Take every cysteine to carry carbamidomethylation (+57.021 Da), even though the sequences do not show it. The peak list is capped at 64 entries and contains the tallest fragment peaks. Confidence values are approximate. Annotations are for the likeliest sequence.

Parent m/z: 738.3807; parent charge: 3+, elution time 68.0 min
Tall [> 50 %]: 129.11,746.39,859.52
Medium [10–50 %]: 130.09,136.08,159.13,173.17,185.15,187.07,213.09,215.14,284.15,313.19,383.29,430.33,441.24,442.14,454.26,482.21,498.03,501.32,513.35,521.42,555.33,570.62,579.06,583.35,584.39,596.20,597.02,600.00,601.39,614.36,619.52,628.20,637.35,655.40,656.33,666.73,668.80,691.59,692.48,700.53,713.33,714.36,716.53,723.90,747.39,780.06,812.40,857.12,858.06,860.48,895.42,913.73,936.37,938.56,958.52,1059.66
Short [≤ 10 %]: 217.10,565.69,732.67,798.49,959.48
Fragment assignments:
383.29	y3 +HVK
454.26	y4 +A
583.35	y5 +E
746.39	y6 +Y
859.52	y7 +I
430.33	y7^2
958.52	y8 +V
1059.66	y9 +T
780.06	y13^2
215.14	b2 +DV
655.40	b6
938.56	b8 +PW
513.35	b9^2 +S
129.11	y1-H2O
637.35	b6-H2O
619.52	b11-H2O^2
187.07	a2
732.67	precursor-H2O^3
136.08	immonium Y
159.13	immonium W
584.39	y5 M+1
656.33	b6 M+1
747.39	y6 M+1
860.48	y7 M+1
959.48	y8 M+1
Candidate peptides:
#1 DVKPNTPWSETVIYEAHVK (prob. 99%)
Modified residues: none | Formula: C101H153N25O31 | Calculated mass: 2212.1164 Da | Matched intensity: 58% | Backbone bonds with an ion: 11 of 18 | Precursor neutral mass: 2212.120 Da | Residues whose order the peaks leave open: D1-V2, K3-T6, P7-W8, H17-K19

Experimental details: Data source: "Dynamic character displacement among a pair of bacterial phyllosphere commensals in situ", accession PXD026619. The study's record names Rhizobium sp. Leaf68 and Sphingomonas sp. Leaf257. The proteins underwent trypsin digestion. Instrument and fragmentation method: Orbitrap Fusion, HCD. Expect fragment mass errors of up to 0.5 m/z.